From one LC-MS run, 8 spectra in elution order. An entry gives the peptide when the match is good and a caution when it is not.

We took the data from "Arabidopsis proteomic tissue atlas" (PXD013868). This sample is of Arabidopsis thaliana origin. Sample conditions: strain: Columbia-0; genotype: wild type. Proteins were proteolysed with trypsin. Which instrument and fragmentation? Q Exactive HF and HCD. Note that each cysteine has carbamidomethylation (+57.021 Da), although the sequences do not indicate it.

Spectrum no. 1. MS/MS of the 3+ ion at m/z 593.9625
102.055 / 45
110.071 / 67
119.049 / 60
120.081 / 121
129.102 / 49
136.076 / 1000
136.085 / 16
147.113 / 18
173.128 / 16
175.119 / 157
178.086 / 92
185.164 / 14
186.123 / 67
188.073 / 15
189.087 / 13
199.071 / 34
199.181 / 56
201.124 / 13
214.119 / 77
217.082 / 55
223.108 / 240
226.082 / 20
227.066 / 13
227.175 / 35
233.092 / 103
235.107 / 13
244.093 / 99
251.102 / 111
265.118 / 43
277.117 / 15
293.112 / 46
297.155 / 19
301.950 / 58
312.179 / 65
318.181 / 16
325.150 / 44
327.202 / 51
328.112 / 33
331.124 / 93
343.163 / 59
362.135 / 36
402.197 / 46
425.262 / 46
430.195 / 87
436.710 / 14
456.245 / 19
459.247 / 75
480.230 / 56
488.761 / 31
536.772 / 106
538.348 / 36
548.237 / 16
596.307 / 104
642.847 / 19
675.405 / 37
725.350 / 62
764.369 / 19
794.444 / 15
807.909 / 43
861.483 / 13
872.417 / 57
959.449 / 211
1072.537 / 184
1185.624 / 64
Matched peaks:
y1 +R	175.119
y2 +H	312.179
y3 +F	459.247
y4 +H	596.307
y5 +E	725.350
y6 +F	872.417
y6^2+	436.710
y7 +S	959.449
y7^2+	480.230
y8 +L	1072.537
y8^2+	536.772
y9 +I	1185.624
y10^2+ +V	642.847
y13^2+ +SEN	807.909
b2 +YS	251.102
b2-H2O	233.092
b3-H2O	362.135
a2	223.108
internal-LS-CO	173.128
internal-NV-CO	186.123
internal-SE-CO	189.087
internal-SE-H2O	199.071
internal-IL-CO	199.181
internal-LS	201.124
internal-NV	214.119
internal-SE	217.082
internal-EN-H2O	226.082
internal-IL	227.175
internal-SF	235.107
internal-EN	244.093
internal-FE	277.117
internal-ENV-H2O	325.150
internal-NVI	327.202
internal-SEN	331.124
internal-ENV	343.163
internal-SENV	430.195
internal-ENVI	456.245
immonium E	102.055
immonium H	110.071
immonium F	120.081
immonium Y	136.076
Call: YSENVILSFEHFHR selected as M+2
Confidence: confident, 99%

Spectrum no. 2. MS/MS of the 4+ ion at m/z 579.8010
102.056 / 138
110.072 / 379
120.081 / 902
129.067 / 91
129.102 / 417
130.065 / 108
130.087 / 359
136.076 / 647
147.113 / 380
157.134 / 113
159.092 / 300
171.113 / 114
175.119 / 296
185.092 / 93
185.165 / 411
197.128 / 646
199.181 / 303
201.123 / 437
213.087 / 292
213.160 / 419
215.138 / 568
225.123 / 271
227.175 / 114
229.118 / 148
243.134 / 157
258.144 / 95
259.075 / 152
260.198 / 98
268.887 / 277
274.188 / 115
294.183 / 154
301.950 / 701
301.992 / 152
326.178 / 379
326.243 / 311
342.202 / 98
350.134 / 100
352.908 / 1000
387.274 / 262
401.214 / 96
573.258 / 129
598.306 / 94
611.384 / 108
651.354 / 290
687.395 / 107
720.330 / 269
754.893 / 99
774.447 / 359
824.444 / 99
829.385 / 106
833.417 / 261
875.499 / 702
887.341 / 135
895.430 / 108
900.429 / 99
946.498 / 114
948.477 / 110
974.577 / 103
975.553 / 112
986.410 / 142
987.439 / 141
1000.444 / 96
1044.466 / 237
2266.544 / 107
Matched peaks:
y1 +K	147.113
y2 +I	260.198
y5 +HTL	611.384
y6 +Y	774.447
y7 +T	875.499
y8 +V	974.577
b2 +EL	243.134
b3 +V	342.202
y1-H2O	129.102
y1-NH3	130.087
b2-H2O	225.123
a1	102.056
a2	215.138
immonium H	110.072
immonium F	120.081
immonium Y	136.076
Call: ELVDMHGFSPDIVTYHTLIK selected as M+1
Confidence: fairly confident, 90%

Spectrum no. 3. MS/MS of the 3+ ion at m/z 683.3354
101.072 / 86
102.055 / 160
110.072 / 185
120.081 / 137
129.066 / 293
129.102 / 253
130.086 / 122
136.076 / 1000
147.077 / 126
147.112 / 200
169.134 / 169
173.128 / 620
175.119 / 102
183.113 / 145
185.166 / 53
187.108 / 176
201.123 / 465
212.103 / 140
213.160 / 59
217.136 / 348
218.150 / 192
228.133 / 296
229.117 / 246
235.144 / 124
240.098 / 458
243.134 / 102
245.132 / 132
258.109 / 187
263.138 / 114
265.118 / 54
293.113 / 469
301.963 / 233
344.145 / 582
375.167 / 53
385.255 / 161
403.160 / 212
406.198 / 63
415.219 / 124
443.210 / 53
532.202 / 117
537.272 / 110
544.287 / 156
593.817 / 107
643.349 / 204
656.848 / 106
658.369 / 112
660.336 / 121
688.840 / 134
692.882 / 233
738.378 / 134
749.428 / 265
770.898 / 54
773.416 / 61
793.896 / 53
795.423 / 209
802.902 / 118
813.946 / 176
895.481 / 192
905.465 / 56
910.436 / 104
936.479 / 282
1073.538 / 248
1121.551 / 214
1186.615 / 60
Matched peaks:
y1 +R	175.119
y3 +PL	385.255
y5 +CL	658.369
y6 +H	795.423
y10^2+	660.336
y11^2+ +G	688.840
y12^2+ +V	738.378
y13^2+ +E	802.902
b2 +LD	229.117
b3 +D	344.145
b4 +V	443.210
y11-CH4SO^2+	656.848
y13-CH4SO^2+	770.898
y13-H2O^2+	793.896
a2	201.123
a4	415.219
immonium E	102.055
immonium H	110.072
immonium Y	136.076
Call: LDDVEVGM[+15.9949]YTLHCLPLR selected as M+1
Confidence: confident, 99%

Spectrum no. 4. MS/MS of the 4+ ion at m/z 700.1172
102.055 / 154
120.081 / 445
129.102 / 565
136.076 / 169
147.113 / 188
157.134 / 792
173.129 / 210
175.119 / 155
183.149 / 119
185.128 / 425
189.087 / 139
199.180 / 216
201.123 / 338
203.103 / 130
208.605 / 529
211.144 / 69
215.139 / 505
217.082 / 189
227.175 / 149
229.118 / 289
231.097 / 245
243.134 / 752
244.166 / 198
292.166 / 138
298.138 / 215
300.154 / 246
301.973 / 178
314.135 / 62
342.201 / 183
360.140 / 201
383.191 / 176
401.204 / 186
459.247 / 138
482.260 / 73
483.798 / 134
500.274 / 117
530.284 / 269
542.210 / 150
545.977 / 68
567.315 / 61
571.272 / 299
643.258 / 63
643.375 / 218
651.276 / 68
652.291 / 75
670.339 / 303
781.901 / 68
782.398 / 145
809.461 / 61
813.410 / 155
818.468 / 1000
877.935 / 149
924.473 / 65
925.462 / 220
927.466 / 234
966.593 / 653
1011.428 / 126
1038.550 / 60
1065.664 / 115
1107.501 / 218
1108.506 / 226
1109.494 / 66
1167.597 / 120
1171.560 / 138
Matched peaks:
y1 +R	175.119
y3 +FH	459.247
y4 +A	530.284
y5 +I	643.375
y8 +PIL	966.593
y8^2+	483.798
y9 +V	1065.664
y14^2+	818.468
y14^3+	545.977
b2 +AL	185.128
b3 +D	300.154
b4 +T	401.204
b5 +V	500.274
y14-H2O^2+	809.461
b4-H2O	383.191
b5-H2O	482.260
a2	157.134
internal-PTD	314.135
internal-PTDEK	571.272
internal-PTDEKV	670.339
immonium E	102.055
immonium F	120.081
Call: ALDTVEDDTSIPTDEKVPILIAFHR selected as M+2
Confidence: fairly confident, 90%

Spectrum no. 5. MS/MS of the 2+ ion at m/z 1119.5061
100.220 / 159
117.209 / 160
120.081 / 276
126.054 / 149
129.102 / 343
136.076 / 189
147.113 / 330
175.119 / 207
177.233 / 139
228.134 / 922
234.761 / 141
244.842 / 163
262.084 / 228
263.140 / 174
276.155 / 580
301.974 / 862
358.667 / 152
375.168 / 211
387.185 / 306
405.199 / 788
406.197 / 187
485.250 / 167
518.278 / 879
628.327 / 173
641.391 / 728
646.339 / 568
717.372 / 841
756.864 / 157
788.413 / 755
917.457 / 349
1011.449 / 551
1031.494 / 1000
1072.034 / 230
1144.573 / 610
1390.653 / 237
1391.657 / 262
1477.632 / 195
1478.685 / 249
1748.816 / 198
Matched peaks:
y1 +K	147.113
y2 +E	276.155
y3 +E	405.199
y4 +L	518.278
y5 +Q	646.339
y6 +A	717.372
y7 +A	788.413
y8 +E	917.457
y9 +N	1031.494
y10 +L	1144.573
y12 +DM	1390.653
y16	1748.816
b2 +LN	228.134
b3 +M[+15.9949]	375.168
y1-H2O	129.102
y3-H2O	387.185
y5-H2O	628.327
internal-NM[+15.9949]	262.084
y12 13C	1391.657
Call: LNM[+15.9949]NTDAADMLNEAAQLEEK selected as M+1
Confidence: fairly confident, 90%
Other possibilities: LNM[+15.9949]N[+0.9840]TDAADMLNEAAQLEEK, doubtful, 5%

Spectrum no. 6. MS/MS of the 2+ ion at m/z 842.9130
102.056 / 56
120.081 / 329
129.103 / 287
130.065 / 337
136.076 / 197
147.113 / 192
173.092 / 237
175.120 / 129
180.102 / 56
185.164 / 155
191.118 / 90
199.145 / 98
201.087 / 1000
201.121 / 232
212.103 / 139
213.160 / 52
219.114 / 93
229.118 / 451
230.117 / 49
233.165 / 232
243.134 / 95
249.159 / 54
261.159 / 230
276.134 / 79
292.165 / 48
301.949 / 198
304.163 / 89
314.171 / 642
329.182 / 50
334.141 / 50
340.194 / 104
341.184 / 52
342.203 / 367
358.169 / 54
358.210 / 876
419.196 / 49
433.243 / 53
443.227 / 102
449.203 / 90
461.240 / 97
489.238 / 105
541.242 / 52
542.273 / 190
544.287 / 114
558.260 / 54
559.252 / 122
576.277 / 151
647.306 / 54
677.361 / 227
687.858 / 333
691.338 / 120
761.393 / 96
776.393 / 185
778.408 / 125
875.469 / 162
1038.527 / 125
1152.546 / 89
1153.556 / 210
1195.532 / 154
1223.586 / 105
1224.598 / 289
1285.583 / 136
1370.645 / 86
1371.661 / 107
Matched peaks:
y1 +K	147.113
y2 +N	261.159
y3 +P	358.210
y4 +W[+31.9898]	576.277
y6 +SI	776.393
y7 +V	875.469
y8 +Y	1038.527
y9 +D	1153.556
y10 +A	1224.598
y11 +F	1371.661
b2 +AE	201.087
b3 +L	314.171
b4 +F	461.240
b6 +AD	647.306
y1-H2O	129.103
y3-NH3	341.184
y4-NH3	559.252
b4-H2O	443.227
a2	173.092
a4	433.243
internal-FA-CO	191.118
internal-PN	212.103
internal-FA	219.114
internal-EL	243.134
internal-FAD	334.141
internal-SIW[+31.9898]	419.196
internal-ADYV	449.203
immonium E	102.056
immonium F	120.081
immonium Y	136.076
Call: AELFADYVSIW[+31.9898]PNK
Confidence: fairly confident, 90%

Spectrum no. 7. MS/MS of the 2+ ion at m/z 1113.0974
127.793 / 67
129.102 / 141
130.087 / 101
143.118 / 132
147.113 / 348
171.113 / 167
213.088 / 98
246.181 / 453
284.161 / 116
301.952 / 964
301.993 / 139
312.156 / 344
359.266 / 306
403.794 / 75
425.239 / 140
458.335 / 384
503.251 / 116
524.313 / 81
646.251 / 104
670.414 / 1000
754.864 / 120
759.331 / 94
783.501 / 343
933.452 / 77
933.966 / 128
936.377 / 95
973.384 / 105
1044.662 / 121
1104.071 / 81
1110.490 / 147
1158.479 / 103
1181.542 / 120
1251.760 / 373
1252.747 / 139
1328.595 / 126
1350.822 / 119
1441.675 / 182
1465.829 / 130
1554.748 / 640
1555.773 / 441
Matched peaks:
y1 +K	147.113
y2 +V	246.181
y3 +L	359.266
y4 +V	458.335
y6 +PD	670.414
y7 +L	783.501
y11	1251.760
y12 +V	1350.822
y13 +D	1465.829
b2 +GI	171.113
b6	646.251
b7 +I	759.331
b10 +DVH	1110.490
b11 +A	1181.542
b12 +F	1328.595
b13 +L	1441.675
b14 +L	1554.748
b17^2+ +PDV	933.452
y1-H2O	129.102
y1-NH3	130.087
a2	143.118
p-NH3^2+	1104.071
internal-PD	213.088
internal-PDV	312.156
internal-LPDV	425.239
Call: GIEEGCIDVHAFLLPDVLVK selected as M+1
Confidence: confident, 99%

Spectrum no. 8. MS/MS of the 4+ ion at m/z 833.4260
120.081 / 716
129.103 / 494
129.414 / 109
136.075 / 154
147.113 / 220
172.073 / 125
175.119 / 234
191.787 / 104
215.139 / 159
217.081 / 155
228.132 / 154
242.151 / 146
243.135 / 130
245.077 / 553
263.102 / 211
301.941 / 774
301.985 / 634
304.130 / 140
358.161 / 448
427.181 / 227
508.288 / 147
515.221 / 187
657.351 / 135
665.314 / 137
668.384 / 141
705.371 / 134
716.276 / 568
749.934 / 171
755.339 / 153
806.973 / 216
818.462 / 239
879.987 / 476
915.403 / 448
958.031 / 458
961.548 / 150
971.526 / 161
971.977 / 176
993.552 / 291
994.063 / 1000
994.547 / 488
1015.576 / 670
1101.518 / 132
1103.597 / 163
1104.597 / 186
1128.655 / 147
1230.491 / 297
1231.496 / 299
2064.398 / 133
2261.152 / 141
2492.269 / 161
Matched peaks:
y1 +R	175.119
y6	668.384
y9 +PHL	1015.576
y9^2+	508.288
y10 +L	1128.655
y13^2+ +LQE	749.934
y15^2+ +M[+15.9949]L	879.987
y17^2+ +GV	958.031
y18^2+ +A	993.552
b7	716.276
b13	1230.491
y18-CH4SO^2+	961.548
internal-IAG	242.151
internal-GVM[+15.9949]	304.130
internal-EEV	358.161
y18^2+ 13C	994.063
b13 13C	1231.496
Call: ADGDEEVSAANGNIAGVM[+15.9949]LLQELPHLSHLGVR selected as M+2
Confidence: leaning, 80%
Other possibilities: ADGDEEVSAAN[+0.9840]GNIAGVM[+15.9949]LLQELPHLSHLGVR selected as M+1, doubtful, 5%